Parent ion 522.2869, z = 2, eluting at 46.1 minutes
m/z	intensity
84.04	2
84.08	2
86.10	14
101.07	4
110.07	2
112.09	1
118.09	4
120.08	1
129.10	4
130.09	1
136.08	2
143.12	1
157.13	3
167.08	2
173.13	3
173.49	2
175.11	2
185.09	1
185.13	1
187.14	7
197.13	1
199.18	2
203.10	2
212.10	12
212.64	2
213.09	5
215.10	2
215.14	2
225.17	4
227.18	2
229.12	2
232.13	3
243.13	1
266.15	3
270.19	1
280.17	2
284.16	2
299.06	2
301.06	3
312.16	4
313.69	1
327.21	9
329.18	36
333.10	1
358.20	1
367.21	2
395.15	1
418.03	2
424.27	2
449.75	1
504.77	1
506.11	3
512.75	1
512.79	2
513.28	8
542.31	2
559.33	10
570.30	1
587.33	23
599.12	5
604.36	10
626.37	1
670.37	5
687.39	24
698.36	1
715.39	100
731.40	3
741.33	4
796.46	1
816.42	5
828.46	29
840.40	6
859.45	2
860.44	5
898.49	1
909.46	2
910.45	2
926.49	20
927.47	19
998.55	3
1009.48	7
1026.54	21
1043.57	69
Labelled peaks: 118.09 [y1], 232.13 [y2], 329.18 [y3], 270.19 [b2], 327.21 [b3], 424.27 [b4], 212.64 [b4++], 587.33 [b5], 715.39 [b6], 358.20 [b6++], 926.49 [b8], 215.10 [y2-NH3], 312.16 [y3-NH3], 570.30 [b5-NH3], 698.36 [b6-NH3], 909.46 [b8-NH3], 559.33 [a5], 687.39 [a6], 898.49 [a8], 513.28 [precursor-H2O++], 1043.57 [precursor], 212.10 [PN internal], 86.10 [immonium L/I], 101.07 [immonium Q], 112.09 [immonium R-NH3], 136.08 [immonium Y]
Proposed sequence: RIGPYQPNV
ID confidence: 0.99
PTMs: none
Calculated monoisotopic mass: 1042.5560 Da
Protein: Matrin-3 (MATR3, P43243)
Residues: 780-788

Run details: The biological source of the sample is Homo sapiens. Conditions of this sample: run type: fraction series; strain: SK-N-MC expressing HLA-A*02:01; material: cells; health: Ewing sarcoma; treatment: untreated; extract: HLA class I peptides (bb7.2 immunoprecipitation); fraction: 6. Measurement was carried out with no protease digestion. Instrument for these spectra: Orbitrap Fusion.